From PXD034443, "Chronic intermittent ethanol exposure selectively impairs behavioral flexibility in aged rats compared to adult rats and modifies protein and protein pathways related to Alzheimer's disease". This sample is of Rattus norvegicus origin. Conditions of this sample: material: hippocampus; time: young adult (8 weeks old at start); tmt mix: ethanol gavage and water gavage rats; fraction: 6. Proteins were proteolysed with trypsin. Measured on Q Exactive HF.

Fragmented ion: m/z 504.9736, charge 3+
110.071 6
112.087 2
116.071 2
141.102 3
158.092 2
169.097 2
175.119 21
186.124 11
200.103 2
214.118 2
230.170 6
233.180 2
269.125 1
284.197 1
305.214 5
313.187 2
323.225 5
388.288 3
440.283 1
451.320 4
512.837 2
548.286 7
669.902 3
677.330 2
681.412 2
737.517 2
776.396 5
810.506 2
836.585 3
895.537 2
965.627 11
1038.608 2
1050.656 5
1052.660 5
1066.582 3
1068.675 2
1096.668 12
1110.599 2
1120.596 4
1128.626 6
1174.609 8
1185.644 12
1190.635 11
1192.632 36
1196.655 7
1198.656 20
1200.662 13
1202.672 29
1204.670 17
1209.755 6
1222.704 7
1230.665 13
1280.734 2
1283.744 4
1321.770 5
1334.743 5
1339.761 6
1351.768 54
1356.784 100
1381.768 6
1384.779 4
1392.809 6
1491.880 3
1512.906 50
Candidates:
* [+304.2071]-K[+304.2071]VEMLER	fairly confident, 90%
Elemental formula: C54[13C]14H119N13[15N]4O18S
Monoisotopic mass: 1511.8991 Da
Error: -0.1 ppm
Explained intensity: 24%
Bonds covered: 6 of 6
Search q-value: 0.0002
From protein: IQ motif and Sec7 domain ArfGEF 2 (Iqsec2, A0A8I6GKX8)
Protein positions: 333-339
Species: Rattus norvegicus
Observed mass: 1511.899 Da
Peak identities:
110.071 6 ?
112.087 2 Imm-R-NH3
116.071 2 ?
141.102 3 ?
158.092 2 y1-NH3
169.097 2 ?
175.119 21 y1
186.124 11 ?
200.103 2 ?
214.118 2 ?
230.170 6 ?
233.180 2 ?
269.125 1 ?
284.197 1 ?
305.214 5 intact tag
313.187 2 ?
323.225 5 ?
388.288 3 ?
440.283 1 ?
451.320 4 ?
512.837 2 ?
548.286 7 y4
669.902 3 b6^2
677.330 2 y5
681.412 2 ?
737.517 2 b1
776.396 5 y6
810.506 2 ?
836.585 3 b2
895.537 2 ?
965.627 11 b3
1038.608 2 ?
1050.656 5 ?
1052.660 5 ?
1066.582 3 ?
1068.675 2 a4
1096.668 12 b4
1110.599 2 ?
1120.596 4 ?
1128.626 6 ?
1174.609 8 ?
1185.644 12 ?
1190.635 11 ?
1192.632 36 ?
1196.655 7 ?
1198.656 20 ?
1200.662 13 ?
1202.672 29 ?
1204.670 17 ?
1209.755 6 b5
1222.704 7 ?
1230.665 13 ?
1280.734 2 ?
1283.744 4 ?
1321.770 5 b6-NH3
1334.743 5 ?
1339.761 6 ?
1351.768 54 ?
1356.784 100 ?
1381.768 6 ?
1384.779 4 ?
1392.809 6 ?
1491.880 3 ?
1512.906 50 prec